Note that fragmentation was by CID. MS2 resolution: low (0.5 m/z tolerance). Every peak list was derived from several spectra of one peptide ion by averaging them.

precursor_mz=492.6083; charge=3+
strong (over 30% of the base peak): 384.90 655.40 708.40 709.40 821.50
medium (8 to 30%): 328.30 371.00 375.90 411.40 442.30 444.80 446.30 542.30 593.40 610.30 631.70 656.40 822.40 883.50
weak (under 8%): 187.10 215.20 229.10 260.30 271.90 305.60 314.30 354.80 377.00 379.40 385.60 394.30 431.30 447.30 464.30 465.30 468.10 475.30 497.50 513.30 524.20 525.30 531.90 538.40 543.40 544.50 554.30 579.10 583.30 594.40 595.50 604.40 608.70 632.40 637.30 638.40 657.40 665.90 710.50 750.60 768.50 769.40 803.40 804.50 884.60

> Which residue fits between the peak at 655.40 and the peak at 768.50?
The spacing of 113.10 matches leucine or isoleucine (L/I), whose residue mass is 113.08.

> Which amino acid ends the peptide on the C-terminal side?
K = lysine.

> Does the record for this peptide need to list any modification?
No reportable modification.

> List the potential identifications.
#1 TLAQQLIDFGEIK - high

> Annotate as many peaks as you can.
| m/z | ion |
|---|---|
| 260.30 | y2 |
| 446.30 | y4 |
| 593.40 | y5 |
| 708.40 | y6 |
| 354.80 | y6++ |
| 821.50 | y7 |
| 411.40 | y7++ |
| 531.90 | y9++ |
| 631.70 | y11++ |
| 215.20 | b2 |
| 542.30 | b5 |
| 655.40 | b6 |
| 328.30 | b6++ |
| 768.50 | b7 |
| 384.90 | b7++ |
| 883.50 | b8 |
| 442.30 | b8++ |
| 375.90 | b7-H2O++ |
| 447.30 | y4 M+1 |
| 543.40 | b5 M+1 |
| 594.40 | y5 M+1 |
| 656.40 | b6 M+1 |
| 709.40 | y6 M+1 |
| 769.40 | b7 M+1 |
| 822.40 | y7 M+1 |
| 884.60 | b8 M+1 |

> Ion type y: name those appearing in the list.
y2, y4, y5, y6, y7, y9 and y11.

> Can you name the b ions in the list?
b2, b5, b6, b7 and b8.

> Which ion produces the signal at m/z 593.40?
The peak at m/z 593.40 is y5: the last 5 residues (FGEIK), charge 1+.

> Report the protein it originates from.
Periplasmic pH-dependent serine endoprotease DegQ (degQ, P39099), residues 253 to 265.